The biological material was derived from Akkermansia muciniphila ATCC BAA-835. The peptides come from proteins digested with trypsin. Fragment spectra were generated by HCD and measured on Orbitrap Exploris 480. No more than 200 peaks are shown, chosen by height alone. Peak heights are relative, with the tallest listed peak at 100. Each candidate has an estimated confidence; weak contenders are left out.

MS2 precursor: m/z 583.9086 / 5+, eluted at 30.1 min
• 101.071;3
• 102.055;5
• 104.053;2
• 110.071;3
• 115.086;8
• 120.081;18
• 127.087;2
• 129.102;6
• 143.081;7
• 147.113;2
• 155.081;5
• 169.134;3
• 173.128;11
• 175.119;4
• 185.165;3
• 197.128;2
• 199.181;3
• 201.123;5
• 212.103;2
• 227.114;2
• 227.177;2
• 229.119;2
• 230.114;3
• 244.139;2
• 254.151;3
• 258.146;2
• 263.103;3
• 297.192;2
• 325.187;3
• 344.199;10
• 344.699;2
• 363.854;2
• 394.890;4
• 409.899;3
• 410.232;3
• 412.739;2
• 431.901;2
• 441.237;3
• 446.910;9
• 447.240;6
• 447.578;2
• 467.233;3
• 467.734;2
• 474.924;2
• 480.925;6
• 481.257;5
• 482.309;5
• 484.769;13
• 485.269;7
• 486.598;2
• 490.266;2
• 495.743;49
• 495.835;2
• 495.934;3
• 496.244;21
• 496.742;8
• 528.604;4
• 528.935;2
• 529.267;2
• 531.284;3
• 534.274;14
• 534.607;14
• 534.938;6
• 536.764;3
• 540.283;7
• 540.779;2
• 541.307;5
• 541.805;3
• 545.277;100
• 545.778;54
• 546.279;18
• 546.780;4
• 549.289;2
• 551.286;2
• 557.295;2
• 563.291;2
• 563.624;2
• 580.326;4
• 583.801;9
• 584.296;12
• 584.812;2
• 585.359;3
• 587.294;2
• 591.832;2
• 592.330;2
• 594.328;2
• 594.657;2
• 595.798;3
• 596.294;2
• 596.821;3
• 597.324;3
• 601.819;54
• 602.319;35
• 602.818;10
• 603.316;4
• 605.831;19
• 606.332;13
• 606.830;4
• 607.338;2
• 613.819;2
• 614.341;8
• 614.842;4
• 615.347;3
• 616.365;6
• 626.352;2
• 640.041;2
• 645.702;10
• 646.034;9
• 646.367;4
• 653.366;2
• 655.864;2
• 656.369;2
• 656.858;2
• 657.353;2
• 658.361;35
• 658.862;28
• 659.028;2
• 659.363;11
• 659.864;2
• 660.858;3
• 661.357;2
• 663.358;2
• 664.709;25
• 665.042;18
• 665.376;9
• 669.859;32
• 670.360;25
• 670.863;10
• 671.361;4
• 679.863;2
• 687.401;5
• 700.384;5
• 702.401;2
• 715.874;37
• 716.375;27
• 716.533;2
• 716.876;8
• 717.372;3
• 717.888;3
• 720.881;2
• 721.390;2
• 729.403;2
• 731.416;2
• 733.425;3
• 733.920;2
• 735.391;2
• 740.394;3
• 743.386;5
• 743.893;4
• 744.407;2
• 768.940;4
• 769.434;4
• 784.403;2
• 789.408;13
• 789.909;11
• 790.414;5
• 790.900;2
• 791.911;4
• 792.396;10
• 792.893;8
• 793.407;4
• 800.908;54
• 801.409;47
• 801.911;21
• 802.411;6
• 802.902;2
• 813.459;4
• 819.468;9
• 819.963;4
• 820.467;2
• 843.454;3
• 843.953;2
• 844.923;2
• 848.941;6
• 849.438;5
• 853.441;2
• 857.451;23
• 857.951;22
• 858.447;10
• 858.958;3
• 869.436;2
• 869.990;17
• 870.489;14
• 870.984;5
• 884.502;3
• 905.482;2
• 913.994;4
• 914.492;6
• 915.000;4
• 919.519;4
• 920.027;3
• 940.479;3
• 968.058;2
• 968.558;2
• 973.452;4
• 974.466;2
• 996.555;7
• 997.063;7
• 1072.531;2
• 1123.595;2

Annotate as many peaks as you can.
545.277 y9^2+, 601.819 y10^2+, 545.778 y9^2+ M+1, 800.908 b13^2+, 495.743 y8^2+, 801.409 b13^2+ M+1, 715.874 y12^2+, 658.361 y11^2+, 602.319 y10^2+ M+1, 669.859 b11^2+, 658.862 y11^2+ M+1, 716.375 y12^2+ M+1, 670.360 b11^2+ M+1, 857.451 b14^2+, 857.951 b14^2+ M+1, 496.244 y8^2+ M+1, 801.911 b13^2+ M+2, 605.831 b10^2+, 120.081 immonium F, 546.279 y9^2+ M+2, 534.274 b13^3+, 534.607 b13^3+ M+1, 606.332 b10^2+ M+1, 789.408 y13^2+, 484.769 b8^2+, 789.909 y13^2+ M+1, 659.363 y11^2+ M+2, 792.396 b13-17^2+, 602.818 y10^2+ M+2, 344.199 y5^2+, 858.447 b14^2+ M+2, 670.863 b11^2+ M+2, 446.910 b11^3+, 716.876 y12^2+ M+2, 792.893 b13-17^2+ M+1, 496.742 y8^2+ M+2, 485.269 b8^2+ M+1, 802.411 b13^2+ M+3, 534.938 b13^3+ M+2, 848.941 b14-17^2+, 914.492 b15^2+ M+1, 447.240 b11^3+ M+1, 102.055 immonium E, 541.307 b9^2+, 790.414 y13^2+ M+2, 201.123 internal-DL-28, 849.438 b14-17^2+ M+1, 973.452 y8-17, 546.780 y9^2+ M+3, 603.316 y10^2+ M+3, 175.119 y1, 913.994 b15^2+, 671.361 b11^2+ M+3, 915.000 b15^2+ M+2, 606.830 b10^2+ M+2, 596.821 b10-18^2+, 199.181 internal-LI-28, 467.233 y7^2+, 169.134 internal-PV-28, 541.805 b9^2+ M+1, 536.764 y9-17^2+, 597.324 b10-18^2+ M+1, 263.103 internal-FD, 495.934 b12^3+, 717.372 y12^2+ M+3, 531.284 y4, 101.071 immonium Q, 660.858 b11-18^2+, 659.864 y11^2+ M+3, 344.699 y5^2+ M+1, 363.854 y9^3+, 197.128 internal-PV, 244.139 b2, 227.114 b2-17, 784.403 y6-18, 853.441 y14^2+, 844.923 y14-17^2+, 229.119 internal-DL, 661.357 b11-18^2+ M+1, 1072.531 y9-17, 104.053 immonium M, 467.734 y7^2+ M+1, 227.177 internal-LI, 447.578 b11^3+ M+2, 905.482 b15-17^2+, 258.146 internal-KE

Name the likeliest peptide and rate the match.
SRPVRKEDLEQFDLIVGMDRENLR
Est. probability: 99%

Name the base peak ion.
The peak at m/z 545.277 is assigned to y9^2+, which represents the last 9 residues (VGMDRENLR), charge 2+.